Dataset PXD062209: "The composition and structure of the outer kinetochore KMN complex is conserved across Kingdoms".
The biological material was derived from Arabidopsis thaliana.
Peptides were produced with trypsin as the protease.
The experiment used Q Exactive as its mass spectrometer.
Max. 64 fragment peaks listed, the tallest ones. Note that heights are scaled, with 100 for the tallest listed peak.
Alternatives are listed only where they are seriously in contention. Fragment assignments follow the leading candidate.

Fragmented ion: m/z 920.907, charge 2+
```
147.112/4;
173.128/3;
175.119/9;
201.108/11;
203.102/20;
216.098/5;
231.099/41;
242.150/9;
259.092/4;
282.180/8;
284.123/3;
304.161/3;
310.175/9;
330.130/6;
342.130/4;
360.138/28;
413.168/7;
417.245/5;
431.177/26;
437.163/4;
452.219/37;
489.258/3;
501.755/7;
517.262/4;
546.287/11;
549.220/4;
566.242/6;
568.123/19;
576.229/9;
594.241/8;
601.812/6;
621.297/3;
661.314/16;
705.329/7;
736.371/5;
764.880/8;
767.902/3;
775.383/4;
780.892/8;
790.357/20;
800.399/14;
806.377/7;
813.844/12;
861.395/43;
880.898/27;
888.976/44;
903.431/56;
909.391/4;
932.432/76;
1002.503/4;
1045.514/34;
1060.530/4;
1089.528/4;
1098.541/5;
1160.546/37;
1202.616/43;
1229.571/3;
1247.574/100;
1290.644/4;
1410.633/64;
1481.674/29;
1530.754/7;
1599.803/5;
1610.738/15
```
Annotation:
| m/z | ion |
|---|---|
| 175.119 | y1 |
| 203.102 | a2 |
| 231.099 | b2 |
| 259.092 | int. EE |
| 304.161 | y2 |
| 330.130 | int. EEA |
| 342.130 | b3-H2O |
| 360.138 | b3 |
| 413.168 | b4-H2O |
| 417.245 | y3 |
| 431.177 | b4 |
| 437.163 | int. AYSD |
| 546.287 | y4 |
| 566.242 | a5 |
| 576.229 | b5-H2O |
| 594.241 | b5 |
| 661.314 | y5 |
| 790.357 | y6 |
| 861.395 | y7 |
| 909.391 | b8 |
| 932.432 | y8 |
| 1045.514 | y9 |
| 1160.546 | y10 |
| 1229.571 | y11-H2O |
| 1247.574 | y11 |
| 1410.633 | y12 |
| 1481.674 | y13 |
Candidates:
1) TEEAYSDIAAEDEIER (confidence 0.99)
Mods: none; Formula: C76H117N19O34; Calculated mass: 1839.8010 Da; Share of listed intensity explained: 59%; Bonds covered: 14 of 15; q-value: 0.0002; Observed mass: 1839.799 Da